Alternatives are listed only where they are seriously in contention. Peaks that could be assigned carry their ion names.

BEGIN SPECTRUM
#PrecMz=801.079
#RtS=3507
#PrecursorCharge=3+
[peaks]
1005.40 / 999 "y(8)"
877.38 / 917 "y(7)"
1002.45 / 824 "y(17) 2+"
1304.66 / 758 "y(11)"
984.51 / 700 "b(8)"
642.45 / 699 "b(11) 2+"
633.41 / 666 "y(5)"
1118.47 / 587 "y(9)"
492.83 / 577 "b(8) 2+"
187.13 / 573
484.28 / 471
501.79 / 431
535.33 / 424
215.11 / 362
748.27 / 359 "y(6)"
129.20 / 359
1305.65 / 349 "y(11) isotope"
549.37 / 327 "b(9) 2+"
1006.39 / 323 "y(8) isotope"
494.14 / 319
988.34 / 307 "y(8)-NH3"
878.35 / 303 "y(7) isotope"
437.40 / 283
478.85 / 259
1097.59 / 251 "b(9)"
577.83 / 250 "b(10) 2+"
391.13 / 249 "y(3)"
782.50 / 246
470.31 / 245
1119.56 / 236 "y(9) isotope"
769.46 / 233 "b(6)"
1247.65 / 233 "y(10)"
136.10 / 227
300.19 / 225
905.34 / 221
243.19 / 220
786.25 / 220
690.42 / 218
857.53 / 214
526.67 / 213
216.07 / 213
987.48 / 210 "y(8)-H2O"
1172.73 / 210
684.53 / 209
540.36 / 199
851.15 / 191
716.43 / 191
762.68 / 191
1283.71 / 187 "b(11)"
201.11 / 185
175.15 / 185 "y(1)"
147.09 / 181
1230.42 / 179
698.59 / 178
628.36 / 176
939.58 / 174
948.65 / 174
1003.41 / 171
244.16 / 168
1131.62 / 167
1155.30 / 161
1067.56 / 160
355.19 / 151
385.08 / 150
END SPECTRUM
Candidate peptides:
1. KIRELESQIGELQEDLESER | 0.99
Theoretical neutral mass: 2400.2132 Da; Bond coverage: 12 of 19; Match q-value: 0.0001; Residues whose order the peaks leave open: K1-R3, E4-E6, S7-Q8, L16-E17, S18-E19

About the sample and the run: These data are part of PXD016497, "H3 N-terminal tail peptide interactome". Sample from Xenopus laevis. Sample conditions: material: egg extract; extract: biotinylated H3.3 N-terminal tail peptide pull-down, streptavidin beads. Proteolysis was carried out with trypsin. The spectra come from Orbitrap Fusion, and fragmentation was by HCD. Fragment tolerance: 0.5 m/z.